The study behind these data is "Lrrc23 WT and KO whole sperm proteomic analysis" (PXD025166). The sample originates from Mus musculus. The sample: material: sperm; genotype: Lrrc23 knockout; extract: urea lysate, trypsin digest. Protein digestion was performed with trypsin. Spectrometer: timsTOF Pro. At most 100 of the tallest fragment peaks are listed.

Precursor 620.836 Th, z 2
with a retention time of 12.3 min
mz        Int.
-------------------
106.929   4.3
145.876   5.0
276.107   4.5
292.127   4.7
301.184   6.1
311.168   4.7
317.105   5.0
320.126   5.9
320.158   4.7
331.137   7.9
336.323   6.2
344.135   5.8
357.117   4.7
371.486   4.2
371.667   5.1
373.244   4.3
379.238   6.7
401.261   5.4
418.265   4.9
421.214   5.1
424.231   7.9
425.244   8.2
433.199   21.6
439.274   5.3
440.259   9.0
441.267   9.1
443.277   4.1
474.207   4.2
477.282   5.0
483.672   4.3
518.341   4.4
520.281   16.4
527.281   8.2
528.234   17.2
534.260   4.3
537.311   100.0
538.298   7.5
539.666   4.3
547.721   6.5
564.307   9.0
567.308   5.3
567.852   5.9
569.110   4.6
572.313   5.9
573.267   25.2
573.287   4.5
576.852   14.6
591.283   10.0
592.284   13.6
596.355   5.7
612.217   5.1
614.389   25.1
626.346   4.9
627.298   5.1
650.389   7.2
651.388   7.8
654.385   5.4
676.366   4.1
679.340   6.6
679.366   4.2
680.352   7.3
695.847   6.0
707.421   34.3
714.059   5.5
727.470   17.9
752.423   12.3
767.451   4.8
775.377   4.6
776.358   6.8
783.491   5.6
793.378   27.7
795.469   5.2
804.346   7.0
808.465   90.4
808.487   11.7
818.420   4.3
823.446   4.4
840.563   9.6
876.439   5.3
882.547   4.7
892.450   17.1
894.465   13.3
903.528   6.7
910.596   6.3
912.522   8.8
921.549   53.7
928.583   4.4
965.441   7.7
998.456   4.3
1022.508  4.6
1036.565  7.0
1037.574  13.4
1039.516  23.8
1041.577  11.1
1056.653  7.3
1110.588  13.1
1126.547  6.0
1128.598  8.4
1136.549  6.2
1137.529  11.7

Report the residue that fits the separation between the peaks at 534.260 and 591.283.
With a residue mass of 57.021, glycine (G) matches the gap of 57.023.

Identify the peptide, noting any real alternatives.
(cam)-FDLTGIPPAPR, 0.85

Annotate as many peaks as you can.
  537.31 y(5)+
  808.47 y(8)+
  921.55 y(9)+
  707.42 y(7)+
  573.27 b(5)-H2O+
  520.28 y(5)-NH3+
  591.28 b(5)+
  440.26 y(4)+
  650.39 y(6)+
  1036.57 y(10)+
  903.53 y(9)-H2O+
  320.13 b(2)+
  292.13 a(2)+
  534.26 b(4)+

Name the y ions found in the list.
y4, y5, y6, y7, y8, y9 and y10.

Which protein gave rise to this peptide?
Heat shock 70 kDa protein 1-like (Hspa1l, P16627), residues 461 to 471 (shared; other genes: 6).